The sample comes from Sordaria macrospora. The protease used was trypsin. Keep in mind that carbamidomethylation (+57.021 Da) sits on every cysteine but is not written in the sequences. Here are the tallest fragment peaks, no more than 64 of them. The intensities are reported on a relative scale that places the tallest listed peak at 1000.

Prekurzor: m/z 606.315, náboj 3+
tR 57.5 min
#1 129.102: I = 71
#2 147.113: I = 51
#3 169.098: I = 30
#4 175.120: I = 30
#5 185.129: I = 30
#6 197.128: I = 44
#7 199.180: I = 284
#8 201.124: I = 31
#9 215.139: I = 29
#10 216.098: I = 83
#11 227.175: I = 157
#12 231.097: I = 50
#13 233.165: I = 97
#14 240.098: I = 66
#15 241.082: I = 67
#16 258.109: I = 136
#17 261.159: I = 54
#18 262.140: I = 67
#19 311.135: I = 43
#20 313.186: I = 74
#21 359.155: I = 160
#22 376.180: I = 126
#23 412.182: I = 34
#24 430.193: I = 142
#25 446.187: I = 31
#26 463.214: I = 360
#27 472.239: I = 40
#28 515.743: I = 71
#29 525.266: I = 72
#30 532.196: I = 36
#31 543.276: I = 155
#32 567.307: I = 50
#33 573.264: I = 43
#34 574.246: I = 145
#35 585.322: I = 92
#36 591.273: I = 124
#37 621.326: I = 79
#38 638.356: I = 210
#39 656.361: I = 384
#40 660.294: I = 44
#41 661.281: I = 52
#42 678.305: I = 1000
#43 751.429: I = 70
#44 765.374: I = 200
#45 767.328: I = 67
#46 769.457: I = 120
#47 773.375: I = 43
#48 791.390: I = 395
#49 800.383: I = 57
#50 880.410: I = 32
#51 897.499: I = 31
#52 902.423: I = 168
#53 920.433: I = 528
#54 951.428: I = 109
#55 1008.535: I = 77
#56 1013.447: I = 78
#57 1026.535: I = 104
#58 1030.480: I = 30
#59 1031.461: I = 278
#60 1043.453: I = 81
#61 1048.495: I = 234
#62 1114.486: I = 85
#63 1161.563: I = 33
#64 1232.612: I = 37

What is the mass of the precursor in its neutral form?
The calculation (m/z − 1.00728) × 3 returns 1815.923 Da.

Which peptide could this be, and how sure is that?
LLTEQAIQELSQSNDK
ID confidence: high, 99%
Alternative assignments: n/a

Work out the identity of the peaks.
y1	147.11
y2	262.14
y3	376.18
y4	463.21
y5	591.27
y6	678.31
y7	791.39
y8	920.43
y9	1048.50
y10	1161.56
y11	1232.61
b2	227.18
b5	585.32
b6	656.36
b8	897.50
b9	1026.54
y1-H2O	129.10
y3-NH3	359.16
y4-NH3	446.19
y5-H2O	573.26
y5-NH3	574.25
y6-H2O	660.29
y6-NH3	661.28
y7-H2O	773.38
y8-H2O	902.42
y9-H2O	1030.48
y9-NH3	1031.46
y9-H2O²⁺	515.74
b5-H2O	567.31
b6-H2O	638.36
b7-H2O	751.43
b9-H2O	1008.54
a2	199.18
int(AI)	185.13
int(LT-H2O)	197.13
int(LS)	201.12
int(LT)	215.14
int(SQ)	216.10
int(TE)	231.10
int(EQ-H2O)	240.10
int(EQ)	258.11
int(QAI)	313.19
int(TEQA)	430.19
int(LTEQ)	472.24

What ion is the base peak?
Identity of m/z 678.305: y6 - the last 6 residues (SQSNDK), charge 1+.

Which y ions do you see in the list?
y1, y2, y3, y4, y5, y6, y7, y8, y9, y10 and y11.

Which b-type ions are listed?
b2, b5, b6, b8 and b9.